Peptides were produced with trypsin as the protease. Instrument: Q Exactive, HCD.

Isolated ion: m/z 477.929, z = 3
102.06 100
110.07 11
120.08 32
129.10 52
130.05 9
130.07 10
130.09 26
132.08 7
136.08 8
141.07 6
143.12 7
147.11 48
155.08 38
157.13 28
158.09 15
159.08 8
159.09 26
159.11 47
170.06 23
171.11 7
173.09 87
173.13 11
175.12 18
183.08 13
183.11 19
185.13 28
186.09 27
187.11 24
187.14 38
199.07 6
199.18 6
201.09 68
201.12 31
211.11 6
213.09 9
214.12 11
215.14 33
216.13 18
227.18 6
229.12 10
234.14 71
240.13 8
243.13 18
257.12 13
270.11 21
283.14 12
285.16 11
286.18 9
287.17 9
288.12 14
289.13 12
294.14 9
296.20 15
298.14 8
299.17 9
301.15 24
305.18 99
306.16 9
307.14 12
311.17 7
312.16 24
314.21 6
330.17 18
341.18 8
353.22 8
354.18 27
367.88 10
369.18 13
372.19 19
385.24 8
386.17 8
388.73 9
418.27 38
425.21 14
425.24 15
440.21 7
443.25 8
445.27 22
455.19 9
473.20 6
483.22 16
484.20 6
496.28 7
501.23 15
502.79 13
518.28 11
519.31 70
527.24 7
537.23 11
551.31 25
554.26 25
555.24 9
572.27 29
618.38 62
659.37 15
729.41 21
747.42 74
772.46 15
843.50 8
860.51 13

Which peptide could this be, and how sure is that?
AESVNALEVTIASK (0.99)

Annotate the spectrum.
immonium E (102.06) | y3 (305.18) | a2 (173.09) | y7 (747.42) | y2 (234.14) | y5 (519.31) | b2 (201.09) | y6 (618.38) | y1-H2O (129.10) | y1 (147.11) | SV-CO internal (159.11) | y4 (418.27) | TI-CO internal (187.14) | TI internal (215.14) | y4-NH3(2+) (201.12) | b6 (572.27) | AL-CO internal (157.13) | AL internal (185.13) | NA internal (186.09) | y1-NH3 (130.09) | b6-H2O (554.26) | SV internal (187.11) | EVT-H2O internal (312.16) | SVN internal (301.15) | y7-H2O (729.41) | b3-H2O (270.11) | SVNA internal (372.19) | LE internal (243.13) | EVT internal (330.17) | y2-H2O (216.13) | b5-H2O (483.22) | NA-CO internal (158.09) | b5 (501.23) | VTI-H2O internal (296.20) | b3 (288.12) | b2-H2O (183.08) | b4-H2O (369.18) | y8 (860.51) | SVN-H2O internal (283.14) | VN internal (214.12) | VNA internal (285.16) | EV internal (229.12) | TIA internal (286.18) | NAL internal (299.17) | b6-NH3 (555.24) | y3-H2O (287.17) | AS internal (159.08) | VTIA internal (385.24) | LEVT internal (443.25) | EV-H2O internal (211.11) | AS-H2O internal (141.07) | b5-NH3 (484.20) | VTI internal (314.21)